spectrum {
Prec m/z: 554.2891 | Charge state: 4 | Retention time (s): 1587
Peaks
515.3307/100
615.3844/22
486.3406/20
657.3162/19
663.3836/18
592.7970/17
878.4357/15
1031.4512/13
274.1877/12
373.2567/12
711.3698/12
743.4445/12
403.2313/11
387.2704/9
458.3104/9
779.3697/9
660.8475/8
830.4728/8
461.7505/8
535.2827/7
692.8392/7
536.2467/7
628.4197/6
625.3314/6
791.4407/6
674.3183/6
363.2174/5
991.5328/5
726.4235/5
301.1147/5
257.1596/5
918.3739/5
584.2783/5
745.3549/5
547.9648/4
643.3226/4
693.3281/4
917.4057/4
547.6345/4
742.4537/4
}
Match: KFPHLNANFDEASQELVVR
P(correct): 0.99
Lower-ranked matches: none close
Mass error: +2.0 ppm; Explained intensity: 37%; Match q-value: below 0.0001; Measured neutral mass: 2213.127 Da; Stretches of unproven order: K1-N8, V18-R19
Annotated peaks: y2-NH3 (257.16) | y2 (274.19) | y6-H2O²⁺ (363.22) | y3 (373.26) | b8²⁺ (461.75) | y4 (486.34) | b9²⁺ (535.28) | b10-NH3²⁺ (584.28) | b10²⁺ (592.80) | y5 (615.38) | b11²⁺ (657.32) | b12²⁺ (692.84) | y6-NH3 (726.42) | y6 (743.44) | y7 (830.47)
Further peaks fit a co-eluting peptide: LLDQGM(ox)AGDNIGALVR, 3+, precursor 553.62. Ions: y3 (387.27) | y4 (458.31) | y5 (515.33) | y6 (628.42) | b6 (674.32) | y7 (742.45) | b7 (745.35) | b9 (917.41) | b10 (1031.45)

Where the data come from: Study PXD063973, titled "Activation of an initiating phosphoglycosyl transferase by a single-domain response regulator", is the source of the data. The sample comes from Myxococcus xanthus DK 1622. The digestion used trypsin. The mass spectrometer used was Orbitrap Exploris 480, with HCD as the fragmentation method.